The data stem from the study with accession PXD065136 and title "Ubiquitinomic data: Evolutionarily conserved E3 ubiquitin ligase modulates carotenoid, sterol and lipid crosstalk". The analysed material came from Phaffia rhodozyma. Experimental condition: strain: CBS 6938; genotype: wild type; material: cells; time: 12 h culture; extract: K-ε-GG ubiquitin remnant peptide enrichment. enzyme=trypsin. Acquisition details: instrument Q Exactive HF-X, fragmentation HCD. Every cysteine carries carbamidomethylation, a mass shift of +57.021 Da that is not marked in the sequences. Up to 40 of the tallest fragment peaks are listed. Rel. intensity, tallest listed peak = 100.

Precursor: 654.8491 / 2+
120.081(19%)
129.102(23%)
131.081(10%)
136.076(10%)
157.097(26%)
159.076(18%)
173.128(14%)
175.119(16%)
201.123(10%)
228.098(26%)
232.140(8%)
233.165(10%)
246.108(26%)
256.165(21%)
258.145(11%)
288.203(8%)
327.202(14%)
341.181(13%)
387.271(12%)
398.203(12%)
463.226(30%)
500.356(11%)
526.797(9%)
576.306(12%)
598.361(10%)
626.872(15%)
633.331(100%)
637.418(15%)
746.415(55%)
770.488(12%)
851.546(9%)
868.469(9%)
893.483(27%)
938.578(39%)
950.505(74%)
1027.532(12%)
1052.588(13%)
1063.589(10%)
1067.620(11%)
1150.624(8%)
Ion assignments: 120.081: immonium F, 131.081: a2, 159.076: b2, 173.128: int. SL-CO, 175.119: y1, 201.123: int. SL, 228.098: b3-H2O, 232.140: y2, 246.108: b3, 258.145: int. SLG, 341.181: b4-H2O, 398.203: b5-H2O, 463.226: y5, 576.306: y6, 633.331: y7, 746.415: y8, 893.483: y9, 950.505: y10, 1063.589: y11, 1150.624: y12
Sequence: SASLGFIGLGSSGR
Match confidence: 0.99
Elemental formula: C56H93N17O19
Share of listed intensity explained: 63%
Protein: 3-hydroxyisobutyrate dehydrogenase (A0A0F7SNR0)
Residues: 11-24
Neutral mass: 1307.684 Da
Residues whose order the peaks leave open: S1-A2, G10-S12